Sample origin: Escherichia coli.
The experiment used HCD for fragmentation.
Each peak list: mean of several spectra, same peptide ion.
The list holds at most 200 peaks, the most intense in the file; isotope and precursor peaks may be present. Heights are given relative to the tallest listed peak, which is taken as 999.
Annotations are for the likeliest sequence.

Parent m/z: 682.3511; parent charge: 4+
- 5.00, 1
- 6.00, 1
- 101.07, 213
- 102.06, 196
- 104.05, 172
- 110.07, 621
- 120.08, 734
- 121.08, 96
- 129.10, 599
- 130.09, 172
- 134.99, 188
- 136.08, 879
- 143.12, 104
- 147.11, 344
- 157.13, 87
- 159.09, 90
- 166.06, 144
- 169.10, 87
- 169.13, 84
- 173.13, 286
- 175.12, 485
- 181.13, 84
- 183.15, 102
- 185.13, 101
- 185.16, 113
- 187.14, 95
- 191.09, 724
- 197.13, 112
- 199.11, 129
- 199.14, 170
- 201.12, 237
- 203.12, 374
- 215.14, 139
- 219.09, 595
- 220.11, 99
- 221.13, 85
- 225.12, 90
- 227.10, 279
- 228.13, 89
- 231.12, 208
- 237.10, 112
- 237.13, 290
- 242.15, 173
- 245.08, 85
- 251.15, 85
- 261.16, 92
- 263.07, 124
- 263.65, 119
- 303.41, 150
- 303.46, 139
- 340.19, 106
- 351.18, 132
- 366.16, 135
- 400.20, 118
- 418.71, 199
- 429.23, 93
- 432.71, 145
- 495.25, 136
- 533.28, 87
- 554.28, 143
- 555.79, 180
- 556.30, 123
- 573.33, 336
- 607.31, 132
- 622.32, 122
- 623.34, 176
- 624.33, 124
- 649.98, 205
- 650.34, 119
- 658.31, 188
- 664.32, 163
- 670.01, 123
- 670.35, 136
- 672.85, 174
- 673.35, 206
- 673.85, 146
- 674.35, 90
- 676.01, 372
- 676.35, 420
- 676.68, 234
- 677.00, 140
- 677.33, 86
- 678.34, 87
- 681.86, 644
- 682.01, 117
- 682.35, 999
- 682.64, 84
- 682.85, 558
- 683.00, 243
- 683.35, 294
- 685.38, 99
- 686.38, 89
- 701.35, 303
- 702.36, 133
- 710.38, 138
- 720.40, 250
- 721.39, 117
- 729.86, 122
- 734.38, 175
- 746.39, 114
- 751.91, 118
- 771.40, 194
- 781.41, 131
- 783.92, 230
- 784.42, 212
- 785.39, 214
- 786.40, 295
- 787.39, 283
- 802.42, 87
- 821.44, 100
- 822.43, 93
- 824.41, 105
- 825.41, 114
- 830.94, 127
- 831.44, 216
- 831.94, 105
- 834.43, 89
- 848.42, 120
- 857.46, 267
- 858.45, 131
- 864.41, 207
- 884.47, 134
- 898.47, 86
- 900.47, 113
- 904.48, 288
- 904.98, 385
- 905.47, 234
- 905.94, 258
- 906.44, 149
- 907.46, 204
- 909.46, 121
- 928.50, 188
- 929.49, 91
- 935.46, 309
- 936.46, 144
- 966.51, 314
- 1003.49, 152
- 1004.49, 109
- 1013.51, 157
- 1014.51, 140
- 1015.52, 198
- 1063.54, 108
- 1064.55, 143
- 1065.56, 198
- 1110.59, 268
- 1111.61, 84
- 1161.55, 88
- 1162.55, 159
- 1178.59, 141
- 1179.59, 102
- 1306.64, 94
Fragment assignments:
- y1, 147.11
- y5, 701.35
- y5++, 351.18
- y6, 848.42
- y10++, 624.33
- y16++, 935.46
- b8, 857.46
- b17++, 904.48
- b19++, 1013.51
- b19+++, 676.01
- y1-H2O, 129.10
- y1-NH3, 130.09
- y20-H2O++, 1110.59
- b11-H2O, 1162.55
- b16-H2O++, 831.44
- a2, 201.12
- precursor++++, 682.35
- precursor+++, 909.46
- int(HNN), 366.16
- imm E, 102.06
- imm H, 110.07
- imm F, 120.08
- imm Y, 136.08
- imm F iso1, 121.08
- b19+++ iso1, 676.35
- b19+++ iso2, 676.68
- b19+++ iso3, 677.00
- y5 iso1, 702.36
- b16-H2O++ iso1, 831.94
- b17++ iso1, 904.98
- b17++ iso2, 905.47
Interpretation: VEYPVAVVEGHNNATVKAFYDYLK 0.90
PTMs: none
Calculated monoisotopic mass: 2725.3752 Da
Cleavages seen: 6 of 23
Order not shown by the fragments: V1-V8, E9-A14, T15-K17, Y20-L23